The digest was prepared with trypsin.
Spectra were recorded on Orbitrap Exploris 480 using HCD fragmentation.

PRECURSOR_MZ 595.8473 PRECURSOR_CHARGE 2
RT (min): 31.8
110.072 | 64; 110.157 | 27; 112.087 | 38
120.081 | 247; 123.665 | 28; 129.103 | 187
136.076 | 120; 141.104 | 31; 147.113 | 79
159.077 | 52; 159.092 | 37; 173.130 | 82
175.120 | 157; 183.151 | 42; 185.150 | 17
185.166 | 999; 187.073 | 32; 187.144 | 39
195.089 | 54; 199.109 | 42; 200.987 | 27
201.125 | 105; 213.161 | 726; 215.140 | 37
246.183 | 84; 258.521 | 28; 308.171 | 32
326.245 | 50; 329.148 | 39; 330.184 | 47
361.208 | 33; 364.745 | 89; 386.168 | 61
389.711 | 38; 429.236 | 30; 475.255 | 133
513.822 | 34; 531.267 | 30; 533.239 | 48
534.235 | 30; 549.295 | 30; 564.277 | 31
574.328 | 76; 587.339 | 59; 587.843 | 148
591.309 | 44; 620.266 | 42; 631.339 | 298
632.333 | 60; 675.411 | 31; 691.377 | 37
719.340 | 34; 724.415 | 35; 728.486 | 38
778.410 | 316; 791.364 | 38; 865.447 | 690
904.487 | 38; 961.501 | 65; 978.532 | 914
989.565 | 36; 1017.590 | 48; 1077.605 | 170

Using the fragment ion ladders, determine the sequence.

Since the precursor at m/z 595.8473 has charge 2+, its neutral mass is 1189.680 Da.

y ladder from the C-terminus, baseline water + proton = 19.018:
y1 147.113: +128.095 = K
y2 246.183: +99.070 = V
y3 361.208: +115.025 = D
y4 475.255: +114.047 = N
y5 574.328: +99.073 = V
y6 631.339: +57.011 = G
y7 778.410: +147.071 = F
y8 865.447: +87.037 = S
y9 978.532: +113.085 = L/I
y10 1077.605: +99.073 = V
Interval from the last y ion to the full peptide (MH+): 113.08 = L/I

b series, N-terminal residue first, counted from a proton (1.007):
b2 213.161: +212.154 = maybe L/I + V; order not shown
b3 326.245: +113.084 = L/I

Matched to IVLSFGVNDVK, 1189.671 Da calc. Note that the steps do not separate L from I.

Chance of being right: 0.99
Fragment ions:
Imm-F: 120.081
y1-H2O: 129.103
y1: 147.113
internal LS-CO: 173.130
a2: 185.166
internal LS: 201.125
b2: 213.161
y2: 246.183
b3: 326.245
internal VND: 329.148
y3: 361.208
internal GVND: 386.168
y7^2: 389.711
y4: 475.255
y5: 574.328
prec-NH3^2: 587.339
y6: 631.339
y7: 778.410
y8: 865.447
y9-NH3: 961.501
y9: 978.532
y10: 1077.605